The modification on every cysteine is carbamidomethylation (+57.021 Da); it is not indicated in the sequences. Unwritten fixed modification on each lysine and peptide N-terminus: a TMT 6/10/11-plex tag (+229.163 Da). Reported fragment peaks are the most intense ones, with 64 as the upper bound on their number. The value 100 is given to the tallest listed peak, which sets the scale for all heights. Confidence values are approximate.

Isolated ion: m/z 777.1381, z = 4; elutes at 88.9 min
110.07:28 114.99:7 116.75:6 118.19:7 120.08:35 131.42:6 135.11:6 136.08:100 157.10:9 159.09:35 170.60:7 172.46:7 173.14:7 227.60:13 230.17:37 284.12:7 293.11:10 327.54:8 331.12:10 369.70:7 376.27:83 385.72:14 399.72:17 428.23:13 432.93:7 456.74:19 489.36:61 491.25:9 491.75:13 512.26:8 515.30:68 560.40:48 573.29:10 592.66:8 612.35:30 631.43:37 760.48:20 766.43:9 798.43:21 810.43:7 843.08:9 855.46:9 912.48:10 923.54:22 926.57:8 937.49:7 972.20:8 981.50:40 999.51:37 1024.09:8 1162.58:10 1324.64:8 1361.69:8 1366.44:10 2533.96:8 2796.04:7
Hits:
  VADPWGGSYMMESLTNDVYEAALK: 99%
Modified residues: only the fixed ones
Chemical formula: C133[13C]8H215N29[15N]2O43S2
Calculated mass: 3104.5241 Da
Error: -0.2 ppm
Bond coverage: 13 of 23
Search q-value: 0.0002
Protein match: Methylmalonyl-CoA mutase, mitochondrial (Mmut, P16332)
Location: 419-442
Species: Mus musculus
Peak labels: 136.08 = Y immonium | 159.09 = W immonium | 230.17 = whole tag | 284.12 = internal-ADP | 293.11 = internal-YE | 331.12 = internal-TND | 376.27 = y1 | 489.36 = y2 | 515.30 = b3 | 560.40 = y3 | 612.35 = b4 | 631.43 = y4 | 760.48 = y5 | 798.43 = b5 | 855.46 = b6 | 912.48 = b7 | 923.54 = y6 | 981.50 = b8-H2O | 999.51 = b8 | 1162.58 = b9

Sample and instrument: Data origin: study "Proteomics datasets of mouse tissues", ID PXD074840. Species sampled: Mus musculus. Recorded for this sample: strain: C57BL/6N; sex: male and female mixed in TMT set. The proteins were cleaved with trypsin. Mass spectrometer: Orbitrap Exploris 240. Fragmentation method: HCD.